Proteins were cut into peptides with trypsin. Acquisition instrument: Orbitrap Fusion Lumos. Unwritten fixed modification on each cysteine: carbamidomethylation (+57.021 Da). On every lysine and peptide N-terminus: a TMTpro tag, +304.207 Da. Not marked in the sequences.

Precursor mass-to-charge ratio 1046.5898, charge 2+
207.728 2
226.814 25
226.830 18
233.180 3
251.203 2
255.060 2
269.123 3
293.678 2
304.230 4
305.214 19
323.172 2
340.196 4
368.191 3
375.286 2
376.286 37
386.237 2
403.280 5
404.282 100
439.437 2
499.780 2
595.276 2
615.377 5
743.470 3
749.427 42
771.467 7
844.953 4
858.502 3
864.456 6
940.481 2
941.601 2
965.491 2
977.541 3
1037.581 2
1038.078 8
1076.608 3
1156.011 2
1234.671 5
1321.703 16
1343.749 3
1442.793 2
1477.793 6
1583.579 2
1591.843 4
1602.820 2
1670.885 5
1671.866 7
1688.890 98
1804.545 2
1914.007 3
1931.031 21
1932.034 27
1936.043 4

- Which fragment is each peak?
  749.427 = y6+; 864.456 = y7+; 977.541 = y8+; 1076.608 = y9+; 1234.671 = y11+; 1321.703 = y12+; 1477.793 = y14+; 1591.843 = y15+; 1688.890 = y16+; 844.953 = y16++; 404.282 = b1+; 615.377 = b3+; 771.467 = b5+; 858.502 = b6+; 1343.749 = b11+; 1670.885 = y16-H2O+; 1671.866 = y16-NH3+; 376.286 = a1+; 743.470 = a5+; 1037.581 = p-H2O++; 1038.078 = p-NH3++; 269.123 = internal-PNG; 368.191 = internal-PNGV; 305.214 = cleaved tag

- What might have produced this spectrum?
  VPNGVSGTVIDVQVFTR
Reliability: 0.99